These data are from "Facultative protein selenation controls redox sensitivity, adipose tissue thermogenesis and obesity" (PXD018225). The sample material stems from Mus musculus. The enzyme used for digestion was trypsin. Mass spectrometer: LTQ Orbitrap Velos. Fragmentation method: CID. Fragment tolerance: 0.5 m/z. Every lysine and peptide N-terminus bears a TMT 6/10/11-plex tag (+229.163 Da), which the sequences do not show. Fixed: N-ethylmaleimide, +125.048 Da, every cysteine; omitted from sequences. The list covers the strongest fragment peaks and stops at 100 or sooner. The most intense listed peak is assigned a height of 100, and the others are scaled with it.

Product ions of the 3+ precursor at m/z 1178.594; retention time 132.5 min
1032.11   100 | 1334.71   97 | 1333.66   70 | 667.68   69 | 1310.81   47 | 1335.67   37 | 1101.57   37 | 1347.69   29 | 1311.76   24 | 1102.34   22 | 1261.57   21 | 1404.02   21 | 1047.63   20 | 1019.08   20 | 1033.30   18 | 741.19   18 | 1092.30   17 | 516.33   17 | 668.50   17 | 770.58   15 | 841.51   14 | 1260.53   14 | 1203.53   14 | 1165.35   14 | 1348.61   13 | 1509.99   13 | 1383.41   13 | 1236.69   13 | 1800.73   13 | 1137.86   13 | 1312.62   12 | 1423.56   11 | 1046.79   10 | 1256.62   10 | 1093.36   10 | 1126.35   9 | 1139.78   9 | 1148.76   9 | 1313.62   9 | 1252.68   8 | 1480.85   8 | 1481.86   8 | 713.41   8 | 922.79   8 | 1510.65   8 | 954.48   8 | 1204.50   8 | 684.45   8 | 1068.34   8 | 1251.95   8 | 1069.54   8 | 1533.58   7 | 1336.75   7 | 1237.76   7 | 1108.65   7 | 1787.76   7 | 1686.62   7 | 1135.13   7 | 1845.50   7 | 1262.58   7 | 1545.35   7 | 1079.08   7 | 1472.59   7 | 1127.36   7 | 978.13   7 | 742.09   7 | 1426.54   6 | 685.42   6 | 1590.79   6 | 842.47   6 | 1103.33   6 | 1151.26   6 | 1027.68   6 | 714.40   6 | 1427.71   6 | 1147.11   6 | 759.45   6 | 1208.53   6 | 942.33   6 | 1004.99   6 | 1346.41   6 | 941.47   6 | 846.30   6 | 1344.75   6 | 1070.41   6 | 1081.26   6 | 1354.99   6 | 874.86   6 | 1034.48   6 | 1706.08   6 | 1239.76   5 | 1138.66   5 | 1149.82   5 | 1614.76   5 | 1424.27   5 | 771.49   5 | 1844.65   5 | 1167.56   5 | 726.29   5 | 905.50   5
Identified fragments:
| m/z | ion |
|---|---|
| 1333.66 | y14+ |
| 667.68 | y14++ |
| 741.19 | y15++ or b6+ |
| 516.33 | b3+ |
| 770.58 | y8+ |
| 841.51 | y9+ |
| 1260.53 | b9+ |
| 1509.99 | y28++ |
| 1236.69 | y13+ |
| 1137.86 | y22++ |
| 1139.78 | y12+ |
| 1480.85 | y15+ |
| 1481.86 | y15+ M+1 |
| 713.41 | y7+ |
| 954.48 | y10+ |
| 684.45 | b5+ |
| 1237.76 | y13+ M+1 |
| 1426.54 | b11-H2O+ |
| 842.47 | y9+ M+1 |
| 1427.71 | b11-H2O+ M+1 |
| 771.49 | y8+ M+1 |
ID: NTAPAGYQCPSCNGPIFPPANLAGPVASALR [very strong, 99%]
PTMs: only the fixed ones
Calculated mass: 3532.7434 Da
Explained intensity: 25%
Bonds covered: 11 of 30
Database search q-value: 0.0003
Source protein: Zinc finger protein-like 1 (Zfpl1, Q9DB43)
Position in protein: 89-119
Species: Mus musculus
Precursor neutral mass: 3532.760 Da
Residues whose order the peaks leave open: N1-A3, P4-A5, G6-C9, P10-I16, A20-N21, P25-R31